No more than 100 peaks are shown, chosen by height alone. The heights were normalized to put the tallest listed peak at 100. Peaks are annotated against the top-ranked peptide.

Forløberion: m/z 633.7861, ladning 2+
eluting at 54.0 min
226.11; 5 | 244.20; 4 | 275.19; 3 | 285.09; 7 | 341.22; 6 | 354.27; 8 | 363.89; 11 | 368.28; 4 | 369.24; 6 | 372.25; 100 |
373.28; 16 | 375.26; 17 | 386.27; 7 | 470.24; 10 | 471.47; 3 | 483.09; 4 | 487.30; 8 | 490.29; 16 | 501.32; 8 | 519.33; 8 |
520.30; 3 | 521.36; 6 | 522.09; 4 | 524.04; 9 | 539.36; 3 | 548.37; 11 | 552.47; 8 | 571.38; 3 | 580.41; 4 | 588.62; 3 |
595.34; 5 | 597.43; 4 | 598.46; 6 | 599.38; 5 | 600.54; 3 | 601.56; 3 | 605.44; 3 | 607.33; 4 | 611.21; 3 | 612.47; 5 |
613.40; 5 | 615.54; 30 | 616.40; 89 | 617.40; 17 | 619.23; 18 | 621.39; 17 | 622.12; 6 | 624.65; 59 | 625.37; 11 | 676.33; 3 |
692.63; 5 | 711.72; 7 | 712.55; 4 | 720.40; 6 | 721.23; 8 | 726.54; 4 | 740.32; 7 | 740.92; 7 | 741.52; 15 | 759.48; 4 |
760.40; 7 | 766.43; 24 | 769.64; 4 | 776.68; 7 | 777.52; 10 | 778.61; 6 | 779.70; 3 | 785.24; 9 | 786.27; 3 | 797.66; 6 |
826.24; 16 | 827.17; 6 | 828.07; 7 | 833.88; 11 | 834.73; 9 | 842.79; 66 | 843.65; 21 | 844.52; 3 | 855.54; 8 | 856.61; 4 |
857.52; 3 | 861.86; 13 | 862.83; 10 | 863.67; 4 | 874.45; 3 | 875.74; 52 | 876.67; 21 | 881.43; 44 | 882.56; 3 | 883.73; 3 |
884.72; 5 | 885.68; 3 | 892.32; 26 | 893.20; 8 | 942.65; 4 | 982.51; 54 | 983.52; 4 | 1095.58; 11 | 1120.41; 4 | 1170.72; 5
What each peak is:
375.26 → y3
490.29 → y4
619.23 → y5
766.43 → y6
881.43 → y7
982.51 → y8
1095.58 → y9
548.37 → y9++
386.27 → b4
501.32 → b5
777.52 → b7
892.32 → b8
368.28 → b4-H2O
369.24 → b4-NH3
759.48 → b7-H2O
760.40 → b7-NH3
874.45 → b8-H2O
624.65 → parent-H2O++
882.56 → y7 isotope
893.20 → b8 isotope
983.52 → y8 isotope
Proposed peptide: GNLTDFEDPMK
Confidence in the match: very high, 99%
Precursor mass error: -1.7 ppm; Backbone bonds with an ion: 7 of 10; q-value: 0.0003; Order taken from the database: G1-N2, P9-K11

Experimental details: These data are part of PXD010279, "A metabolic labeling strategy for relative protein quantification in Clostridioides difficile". The sample is from Clostridioides difficile 630. Sample details: strain: 630Δerm; material: cells; extract: cytosolic protein fraction; medium: brain heart infusion (BHI) complex medium; time: late exponential phase; internal standard: 15N-labelled cells grown on 15N-CDCM. Protease: trypsin. Recorded with CID fragmentation (instrument: LTQ Orbitrap Velos). Fragment tolerance: 0.5 m/z.